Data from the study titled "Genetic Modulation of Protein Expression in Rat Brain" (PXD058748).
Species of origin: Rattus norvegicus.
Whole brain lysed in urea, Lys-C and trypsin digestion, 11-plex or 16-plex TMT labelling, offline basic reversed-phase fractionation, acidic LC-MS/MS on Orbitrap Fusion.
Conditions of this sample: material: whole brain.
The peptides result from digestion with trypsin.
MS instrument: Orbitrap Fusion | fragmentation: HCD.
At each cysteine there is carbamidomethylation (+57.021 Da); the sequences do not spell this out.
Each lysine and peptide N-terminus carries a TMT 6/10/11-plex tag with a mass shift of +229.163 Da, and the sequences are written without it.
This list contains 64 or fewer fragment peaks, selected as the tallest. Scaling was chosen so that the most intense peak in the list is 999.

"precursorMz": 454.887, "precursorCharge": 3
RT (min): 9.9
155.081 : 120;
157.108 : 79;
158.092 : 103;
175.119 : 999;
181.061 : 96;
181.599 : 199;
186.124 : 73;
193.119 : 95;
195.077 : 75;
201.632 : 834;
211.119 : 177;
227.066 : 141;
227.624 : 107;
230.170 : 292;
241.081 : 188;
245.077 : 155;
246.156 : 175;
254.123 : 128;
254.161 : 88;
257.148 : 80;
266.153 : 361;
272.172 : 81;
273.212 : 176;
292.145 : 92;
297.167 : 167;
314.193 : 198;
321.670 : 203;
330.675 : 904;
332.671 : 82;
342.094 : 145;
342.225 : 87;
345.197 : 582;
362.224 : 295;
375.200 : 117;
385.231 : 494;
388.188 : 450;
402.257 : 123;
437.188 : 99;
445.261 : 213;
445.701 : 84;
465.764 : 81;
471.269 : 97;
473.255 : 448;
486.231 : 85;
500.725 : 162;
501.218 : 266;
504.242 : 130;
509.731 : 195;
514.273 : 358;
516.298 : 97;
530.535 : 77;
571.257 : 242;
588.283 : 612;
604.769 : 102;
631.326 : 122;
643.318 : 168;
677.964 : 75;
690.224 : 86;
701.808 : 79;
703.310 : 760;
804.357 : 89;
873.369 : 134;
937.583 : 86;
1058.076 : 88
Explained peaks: y1 +R at 175.119 | y3 +AR at 402.257 | y3^2+ at 201.632 | y4^2+ +E at 266.153 | y5^2+ +E at 330.675 | y6^2+ +D at 388.188 | y7^2+ +D at 445.701 | y8^2+ +Q at 509.731 | b1 +D at 345.197 | b2 +Q at 473.255 | b3 +D at 588.283 | b4 +D at 703.310 | y1-H2O at 157.108 | y1-NH3 at 158.092 | y2-NH3 at 314.193 | y3-NH3 at 385.231 | y3-NH3^2+ at 193.119 | y4-NH3 at 514.273 | y4-H2O^2+ at 257.148 | y5-NH3 at 643.318 | y5-H2O^2+ at 321.670 | y7-NH3 at 873.369 | y7-NH3^2+ at 437.188 | y8-H2O^2+ at 500.725 | y8-NH3^2+ at 501.218 | b3-NH3 at 571.257 | a2 at 445.261 | internal DE-H2O at 227.066 | internal DE at 245.077 | internal EEAR at 486.231 | cleaved tag at 230.170
Sequence: DQDDEEARR [0.99]
Mods: only the fixed ones
Molecular formula: C50[13C]4H88N17[15N]O23
Calculated mass: 1361.6374 Da
Share of listed intensity explained: 72%
Bond coverage: 7 of 8
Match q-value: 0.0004
Organism: Rattus norvegicus
Measured neutral mass: 1361.639 Da
Residues whose order the peaks leave open: A7-R8